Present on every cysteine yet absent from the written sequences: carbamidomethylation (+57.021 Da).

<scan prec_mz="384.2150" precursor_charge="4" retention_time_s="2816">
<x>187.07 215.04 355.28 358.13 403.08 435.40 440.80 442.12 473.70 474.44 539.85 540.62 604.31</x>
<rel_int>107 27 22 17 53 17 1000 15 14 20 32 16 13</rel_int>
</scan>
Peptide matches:
1. DVIKYQRQENKL, probable
Formula: C67H112N20O21; Backbone bonds with an ion: 3 of 11; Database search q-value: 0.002; Taxon: Schizosaccharomyces pombe; Measured neutral mass: 1532.831 Da; Stretches of unproven order: D1-V2, Y5-L12
Marked peaks: 187.07 is a2, 215.04 is b2, 403.08 is y9 3+, 440.80 is y10 3+, 539.85 is y8 2+

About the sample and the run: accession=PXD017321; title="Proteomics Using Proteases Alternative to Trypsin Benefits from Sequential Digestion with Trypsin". This one is from Schizosaccharomyces pombe OY26. Fragment spectra were generated by CID and measured on LTQ Orbitrap Elite. Low-resolution MS/MS; allow 0.5 m/z on fragment masses.